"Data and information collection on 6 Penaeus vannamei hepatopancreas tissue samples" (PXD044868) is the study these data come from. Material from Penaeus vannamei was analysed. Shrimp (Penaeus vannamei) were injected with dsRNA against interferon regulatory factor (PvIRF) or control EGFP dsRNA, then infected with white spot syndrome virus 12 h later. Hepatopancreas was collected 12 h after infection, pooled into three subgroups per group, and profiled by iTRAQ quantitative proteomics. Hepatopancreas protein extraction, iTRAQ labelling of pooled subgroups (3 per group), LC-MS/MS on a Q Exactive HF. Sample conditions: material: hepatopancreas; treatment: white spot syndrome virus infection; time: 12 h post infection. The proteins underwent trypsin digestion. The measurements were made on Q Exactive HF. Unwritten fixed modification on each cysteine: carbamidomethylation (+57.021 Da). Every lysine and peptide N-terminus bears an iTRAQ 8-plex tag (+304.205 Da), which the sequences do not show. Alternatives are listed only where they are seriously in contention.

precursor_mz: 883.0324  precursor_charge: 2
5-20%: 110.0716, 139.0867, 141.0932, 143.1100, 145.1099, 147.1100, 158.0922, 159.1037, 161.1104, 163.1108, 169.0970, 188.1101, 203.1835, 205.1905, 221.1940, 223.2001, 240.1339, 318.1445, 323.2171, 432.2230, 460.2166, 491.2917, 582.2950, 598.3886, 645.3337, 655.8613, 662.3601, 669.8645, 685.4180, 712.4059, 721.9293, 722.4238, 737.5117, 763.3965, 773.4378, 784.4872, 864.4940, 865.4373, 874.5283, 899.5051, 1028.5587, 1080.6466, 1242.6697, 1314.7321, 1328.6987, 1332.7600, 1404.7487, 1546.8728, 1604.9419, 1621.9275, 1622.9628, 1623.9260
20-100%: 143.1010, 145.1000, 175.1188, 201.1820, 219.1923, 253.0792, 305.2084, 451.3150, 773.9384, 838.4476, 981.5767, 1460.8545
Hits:
1) KEDVSFK - 90%
Modified residues: only the fixed ones; Molecular formula: C59[13C]21H133N18[15N]3O22; Precursor mass error: -2.7 ppm; Share of listed intensity explained: 13%; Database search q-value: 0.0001; Measured neutral mass: 1764.050 Da; Order not fixed by the main ion series: none
Identified fragments:
y1: 451.32
y2: 598.39
y3: 685.42
y4: 784.49
y5: 899.51
y6: 1028.56
b1: 737.51
b3: 981.58
b4: 1080.65
b6: 1314.73
parent-NH3^2+: 874.53